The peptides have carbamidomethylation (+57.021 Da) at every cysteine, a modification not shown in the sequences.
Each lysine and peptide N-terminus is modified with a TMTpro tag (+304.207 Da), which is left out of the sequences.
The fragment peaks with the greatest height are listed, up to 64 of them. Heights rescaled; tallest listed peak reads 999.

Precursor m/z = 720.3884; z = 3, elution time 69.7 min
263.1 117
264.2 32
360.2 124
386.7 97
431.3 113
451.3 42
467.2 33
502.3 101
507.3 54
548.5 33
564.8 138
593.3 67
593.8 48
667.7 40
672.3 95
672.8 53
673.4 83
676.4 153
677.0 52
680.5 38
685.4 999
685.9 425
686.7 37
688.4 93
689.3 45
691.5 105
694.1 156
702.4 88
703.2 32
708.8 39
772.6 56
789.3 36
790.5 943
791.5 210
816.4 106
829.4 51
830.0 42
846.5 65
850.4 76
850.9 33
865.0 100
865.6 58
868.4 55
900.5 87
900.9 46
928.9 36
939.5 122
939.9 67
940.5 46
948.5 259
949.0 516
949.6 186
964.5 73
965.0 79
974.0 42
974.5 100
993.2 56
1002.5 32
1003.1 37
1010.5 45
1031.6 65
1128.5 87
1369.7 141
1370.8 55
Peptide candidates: {"ATLTVPSGPQSGAWAAGAGR": "99%"}
Modifications: only the fixed ones; Theoretical neutral mass: 2158.1456 Da; Mass error: -1.0 ppm; Intensity explained: 56%; Cleavages seen: 12 of 19; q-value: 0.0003; From protein: Phenylacetate-CoA oxygenase, PaaI subunit (KY5_4110c, A0A291QC34); Position in protein: 195-214; Organism: Streptomyces formicae; Stretches of unproven order: A1-T4, P6-S7, P9-S11, G12-A13
Ions assigned: y4 360.2; y5 431.3; y6 502.3; y7 688.4; y9 816.4; y12 1128.5; y12++ 564.8; y13++ 593.3; y15 1369.7; y15++ 685.4; b4 691.5; b5 790.5; b7 974.5; b8 1031.6; b11++ 672.3; b14++ 829.4; b15++ 865.0; b16++ 900.5; b17++ 928.9; b18++ 964.5; b19++ 993.2; y15-H2O++ 676.4; b5-H2O 772.6; y7 13C 689.3; b5 13C 791.5; y15 13C 1370.8

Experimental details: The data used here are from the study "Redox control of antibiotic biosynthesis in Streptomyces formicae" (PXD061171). Origin (species): Streptomyces formicae. Recorded for this sample: material: whole-cell biomass; medium: SFM agar; time: 5 days growth. Protease for the digest: trypsin. The spectra come from Orbitrap Eclipse, and fragmentation was by CID. Expect fragment mass errors of up to 0.5 m/z.